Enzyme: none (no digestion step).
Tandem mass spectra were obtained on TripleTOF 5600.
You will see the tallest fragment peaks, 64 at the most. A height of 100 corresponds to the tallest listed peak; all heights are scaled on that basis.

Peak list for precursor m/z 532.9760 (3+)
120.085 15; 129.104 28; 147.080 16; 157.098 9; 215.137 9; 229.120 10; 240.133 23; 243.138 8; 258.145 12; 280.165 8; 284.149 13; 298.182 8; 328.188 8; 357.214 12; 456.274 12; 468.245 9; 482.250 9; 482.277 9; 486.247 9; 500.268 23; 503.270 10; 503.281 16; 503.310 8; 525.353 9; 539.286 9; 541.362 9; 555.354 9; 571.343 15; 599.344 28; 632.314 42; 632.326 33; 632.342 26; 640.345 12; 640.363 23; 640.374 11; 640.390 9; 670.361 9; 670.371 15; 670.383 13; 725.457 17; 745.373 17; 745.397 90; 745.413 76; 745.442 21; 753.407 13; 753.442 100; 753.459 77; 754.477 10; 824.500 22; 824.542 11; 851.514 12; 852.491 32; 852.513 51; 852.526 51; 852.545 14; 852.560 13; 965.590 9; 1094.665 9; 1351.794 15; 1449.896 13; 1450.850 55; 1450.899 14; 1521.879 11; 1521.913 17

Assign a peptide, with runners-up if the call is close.
- SPLKVDLVLEKEVAG (high, 99%)

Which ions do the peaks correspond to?
157.098	a2
243.138	y5-18(2+)
280.165	b3-18
298.182	b3
328.188	internal VDL
357.214	internal KEV
486.247	y5-17
500.268	internal LEKE
503.281	y5
632.326	y6
640.363	b6
725.457	a7
745.413	y7
753.459	b7
852.513	b8
965.590	b9
1094.665	b10
1351.794	b12
1450.850	b13
1521.879	b14

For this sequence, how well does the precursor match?
Error in ppm: -4.5 (calculated m/z 532.9784).

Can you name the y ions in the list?
y5, y6 and y7.

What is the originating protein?
Ganglioside GM2 activator (GM2A, P17900), residues 78 to 92.